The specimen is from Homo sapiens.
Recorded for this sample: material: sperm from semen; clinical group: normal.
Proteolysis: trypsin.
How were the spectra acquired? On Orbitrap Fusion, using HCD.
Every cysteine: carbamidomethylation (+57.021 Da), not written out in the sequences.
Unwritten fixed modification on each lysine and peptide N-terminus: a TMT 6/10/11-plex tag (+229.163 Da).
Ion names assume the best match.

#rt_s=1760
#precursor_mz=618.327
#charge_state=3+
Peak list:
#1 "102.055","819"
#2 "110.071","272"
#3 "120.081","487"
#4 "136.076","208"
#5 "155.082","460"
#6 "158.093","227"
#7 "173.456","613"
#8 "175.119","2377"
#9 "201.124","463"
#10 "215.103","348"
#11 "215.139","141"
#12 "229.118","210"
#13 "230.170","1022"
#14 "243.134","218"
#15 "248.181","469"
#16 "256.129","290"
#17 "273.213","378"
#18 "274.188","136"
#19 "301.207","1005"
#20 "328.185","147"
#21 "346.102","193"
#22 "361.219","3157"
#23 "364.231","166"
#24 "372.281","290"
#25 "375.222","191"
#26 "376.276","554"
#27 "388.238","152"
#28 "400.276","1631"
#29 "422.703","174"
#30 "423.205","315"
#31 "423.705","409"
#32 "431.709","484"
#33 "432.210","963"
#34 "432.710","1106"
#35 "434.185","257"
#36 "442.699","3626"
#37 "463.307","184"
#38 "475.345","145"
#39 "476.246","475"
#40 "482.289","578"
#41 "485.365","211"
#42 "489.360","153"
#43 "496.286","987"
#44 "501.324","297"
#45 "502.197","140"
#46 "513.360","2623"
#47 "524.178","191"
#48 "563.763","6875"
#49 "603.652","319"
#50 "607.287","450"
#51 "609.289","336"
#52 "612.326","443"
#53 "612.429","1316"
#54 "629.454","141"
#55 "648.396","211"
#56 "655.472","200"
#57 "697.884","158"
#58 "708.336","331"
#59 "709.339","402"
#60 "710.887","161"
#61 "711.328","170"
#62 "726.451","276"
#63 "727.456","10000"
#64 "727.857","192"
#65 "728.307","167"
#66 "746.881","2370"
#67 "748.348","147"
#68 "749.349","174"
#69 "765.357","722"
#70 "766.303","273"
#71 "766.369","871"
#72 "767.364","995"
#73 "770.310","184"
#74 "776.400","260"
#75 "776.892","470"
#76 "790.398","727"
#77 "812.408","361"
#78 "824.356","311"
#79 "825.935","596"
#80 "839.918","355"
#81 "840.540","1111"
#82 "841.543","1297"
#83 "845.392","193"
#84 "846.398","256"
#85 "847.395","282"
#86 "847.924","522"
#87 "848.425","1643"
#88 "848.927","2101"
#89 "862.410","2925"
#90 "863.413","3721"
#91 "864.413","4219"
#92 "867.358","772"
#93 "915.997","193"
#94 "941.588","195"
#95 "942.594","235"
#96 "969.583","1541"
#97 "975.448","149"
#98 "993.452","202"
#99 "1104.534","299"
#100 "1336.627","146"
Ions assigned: 175.119 y1 +R | 274.188 y2 +V | 361.219 y3 +S | 476.246 y4 +D | 607.287 y5 +M | 708.336 y6 +T | 765.357 y7 +G | 862.410 y8 +P | 431.709 y8^2+ | 563.763 y10^2+ +LE[Cation:Na] | 776.892 y14^2+ | 301.207 b1 +A | 400.276 b2 +V | 513.360 b3 +L | 612.429 b4 +V | 727.456 b5 +D | 840.540 b6 +L | 158.093 y1-NH3 | 422.703 y8-H2O^2+ | 273.213 a1 | 372.281 a2 | 485.365 a3 | 612.326 parent-H2O^3+ | 155.082 PG internal | 201.124 DL-CO internal | 215.103 VD internal | 229.118 DL internal | 256.129 PGT internal | 328.185 LVD internal | 502.197 PGTMD internal | 230.170 intact tag
Suggested sequence: AVLVDLEPGTMDSVR, carrying a sodium ion in place of a proton (+21.982 Da) at an undetermined site - 0.90
Precursor neutral mass: 1851.959 Da